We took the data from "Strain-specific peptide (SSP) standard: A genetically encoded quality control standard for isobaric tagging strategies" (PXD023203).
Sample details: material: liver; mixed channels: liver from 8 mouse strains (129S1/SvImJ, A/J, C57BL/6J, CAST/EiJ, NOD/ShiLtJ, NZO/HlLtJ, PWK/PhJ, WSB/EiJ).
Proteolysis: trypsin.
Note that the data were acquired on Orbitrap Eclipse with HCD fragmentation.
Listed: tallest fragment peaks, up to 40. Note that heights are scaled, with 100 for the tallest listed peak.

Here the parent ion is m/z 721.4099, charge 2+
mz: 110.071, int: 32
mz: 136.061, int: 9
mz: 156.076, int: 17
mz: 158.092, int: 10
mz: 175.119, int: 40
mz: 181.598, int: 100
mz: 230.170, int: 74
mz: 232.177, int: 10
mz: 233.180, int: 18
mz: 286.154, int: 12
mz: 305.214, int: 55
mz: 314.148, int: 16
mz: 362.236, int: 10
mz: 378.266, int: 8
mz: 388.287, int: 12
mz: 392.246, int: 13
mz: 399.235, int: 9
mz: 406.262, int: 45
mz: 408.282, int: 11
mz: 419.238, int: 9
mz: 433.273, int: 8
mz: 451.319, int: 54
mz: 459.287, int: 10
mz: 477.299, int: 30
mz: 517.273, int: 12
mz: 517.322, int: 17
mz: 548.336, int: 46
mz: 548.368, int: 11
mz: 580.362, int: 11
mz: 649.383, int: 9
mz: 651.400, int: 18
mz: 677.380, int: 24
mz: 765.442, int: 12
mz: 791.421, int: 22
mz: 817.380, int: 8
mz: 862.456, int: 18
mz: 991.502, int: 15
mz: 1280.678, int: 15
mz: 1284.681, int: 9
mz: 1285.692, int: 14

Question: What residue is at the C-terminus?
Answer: Lysine (K).

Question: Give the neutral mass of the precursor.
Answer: 1440.805 Da = 2 × (m/z − 1.00728).

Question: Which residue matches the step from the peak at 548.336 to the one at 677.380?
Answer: The spacing comes out at 129.044. That corresponds to glutamate (E), residue mass 129.043.

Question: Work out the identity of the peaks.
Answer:
451.319: y1
580.362: y2
651.400: y3
765.442: y4
406.262: b1
477.299: b2
548.336: b3
677.380: b4
791.421: b5
862.456: b6
991.502: b7
459.287: b2-H2O
378.266: a1
649.383: a4
305.214: whole tag

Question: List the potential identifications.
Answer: (+304.21)-TAAENAEK(+304.21) [0.99]

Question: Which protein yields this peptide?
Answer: Leucine-rich repeat flightless-interacting protein 2 (Lrrfip2, Q91WK0), residues 357 to 364.

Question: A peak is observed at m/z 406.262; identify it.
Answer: m/z 406.262, ion b1, the first residue (T), charge 1+.